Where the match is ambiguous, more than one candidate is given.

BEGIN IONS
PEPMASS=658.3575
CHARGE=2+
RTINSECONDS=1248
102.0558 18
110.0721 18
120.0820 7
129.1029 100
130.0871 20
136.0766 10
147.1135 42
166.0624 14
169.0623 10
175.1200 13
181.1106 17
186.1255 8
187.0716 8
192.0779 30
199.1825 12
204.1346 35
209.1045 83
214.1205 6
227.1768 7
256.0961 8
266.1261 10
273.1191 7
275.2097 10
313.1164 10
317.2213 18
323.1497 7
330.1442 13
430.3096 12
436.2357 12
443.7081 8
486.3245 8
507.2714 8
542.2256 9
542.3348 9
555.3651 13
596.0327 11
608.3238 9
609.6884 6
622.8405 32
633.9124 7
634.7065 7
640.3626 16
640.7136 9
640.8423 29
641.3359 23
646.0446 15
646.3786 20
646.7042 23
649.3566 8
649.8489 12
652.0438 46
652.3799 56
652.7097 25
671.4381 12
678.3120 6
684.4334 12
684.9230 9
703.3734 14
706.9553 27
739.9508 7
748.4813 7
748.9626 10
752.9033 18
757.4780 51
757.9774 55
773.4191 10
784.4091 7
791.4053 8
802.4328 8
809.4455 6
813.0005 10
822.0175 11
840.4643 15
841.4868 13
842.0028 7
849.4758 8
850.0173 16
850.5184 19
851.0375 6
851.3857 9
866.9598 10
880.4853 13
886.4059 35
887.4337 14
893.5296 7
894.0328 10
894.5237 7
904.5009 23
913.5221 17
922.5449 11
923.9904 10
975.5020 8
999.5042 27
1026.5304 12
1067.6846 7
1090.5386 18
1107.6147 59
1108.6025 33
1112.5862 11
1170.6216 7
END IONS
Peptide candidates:
  AHGGLATYDIIGK, 0.99
Matched intensity: 37%
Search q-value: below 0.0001
Source protein: Type III restriction enzyme, res subunit (DEACI_1511, A0A8S0W2P7)
Precursor neutral mass: 1314.700 Da
Order not fixed by the main ion series: Y8-D9
Peaks accounted for:
147.1135  y1
204.1346  y2
317.2213  y3
430.3096  y4
809.4455  y7
880.4853  y8
1107.6147  y11
622.8405  y12++
209.1045  b2
266.1261  b3
323.1497  b4
436.2357  b5
507.2714  b6
608.3238  b7
886.4059  b9
443.7081  b9++
999.5042  b10
1112.5862  b11
129.1029  y1-H2O
130.0871  y1-NH3
186.1255  y2-H2O
181.1106  a2
649.3566  precursor-H2O++
649.8489  precursor-NH3++
110.0721  H immonium
136.0766  Y immonium

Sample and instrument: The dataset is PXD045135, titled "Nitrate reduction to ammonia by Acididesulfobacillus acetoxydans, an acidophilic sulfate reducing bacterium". Species: Acididesulfobacillus acetoxydans. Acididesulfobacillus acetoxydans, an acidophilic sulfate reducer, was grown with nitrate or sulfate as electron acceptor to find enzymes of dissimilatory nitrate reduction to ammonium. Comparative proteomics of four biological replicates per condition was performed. Digestion protease: trypsin. Fragment spectra were generated by HCD and measured on Orbitrap Exploris 480.